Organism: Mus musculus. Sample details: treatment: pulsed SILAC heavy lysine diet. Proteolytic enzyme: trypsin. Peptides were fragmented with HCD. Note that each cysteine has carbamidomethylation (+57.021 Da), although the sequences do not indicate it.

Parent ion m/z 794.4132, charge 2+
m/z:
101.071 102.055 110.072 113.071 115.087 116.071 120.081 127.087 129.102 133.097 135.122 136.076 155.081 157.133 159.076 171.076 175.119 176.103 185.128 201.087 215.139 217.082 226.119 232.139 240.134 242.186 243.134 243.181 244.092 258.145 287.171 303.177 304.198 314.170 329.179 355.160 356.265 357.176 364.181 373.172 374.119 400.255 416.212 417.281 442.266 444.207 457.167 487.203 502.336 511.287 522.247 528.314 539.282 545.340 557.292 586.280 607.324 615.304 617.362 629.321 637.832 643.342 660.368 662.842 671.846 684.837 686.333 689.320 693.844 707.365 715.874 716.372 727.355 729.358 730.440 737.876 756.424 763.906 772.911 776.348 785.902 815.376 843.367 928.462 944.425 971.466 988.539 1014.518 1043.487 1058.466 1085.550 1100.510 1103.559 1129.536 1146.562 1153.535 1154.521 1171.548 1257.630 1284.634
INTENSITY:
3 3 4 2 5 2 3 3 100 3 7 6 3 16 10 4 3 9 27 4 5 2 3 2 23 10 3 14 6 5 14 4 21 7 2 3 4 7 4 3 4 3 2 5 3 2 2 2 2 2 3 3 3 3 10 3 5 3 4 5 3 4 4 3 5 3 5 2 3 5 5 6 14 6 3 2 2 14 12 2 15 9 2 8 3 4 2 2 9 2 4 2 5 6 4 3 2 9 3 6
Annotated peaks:
ion	m/z
immonium Q	101.071
immonium E	102.055
a2	157.133
y1-NH3	159.076
y1	176.103
b2	185.128
y2-NH3	287.171
y2	304.198
b3	314.170
int EKD-H2O	355.160
int IDQ	357.176
int EKD	373.172
int DEE	374.119
y3-NH3	400.255
y3	417.281
b4	442.266
int AEKD	444.207
int DEEI	487.203
b9²⁺	522.247
y4-NH3	528.314
b5-H2O	539.282
y4	545.340
b5	557.292
b10²⁺	586.280
y10-NH3²⁺	629.321
y10²⁺	637.832
y5-NH3	643.342
y5	660.368
b6	686.333
y11-NH3²⁺	693.844
y12-NH3²⁺	729.358
y12²⁺	737.876
y6-NH3	756.424
precursor-NH3²⁺	785.902
b7	815.376
b8	928.462
y8-NH3	1014.518
b9	1043.487
y9-NH3	1129.536
y9	1146.562
b10-H2O	1153.535
b10-NH3	1154.521
b10	1171.548
y10-NH3	1257.630
b11	1284.634
Likeliest peptide: IAEKDEEIDQLKR[Deamidated] (prob. 90%)
PTMs: citrullination on R13
Monoisotopic mass: 1586.8152 Da
Precursor mass error: -2.1 ppm
Bond coverage: 12 of 12
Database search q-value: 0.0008
Neutral mass: 1586.812 Da
Stretches of unproven order: none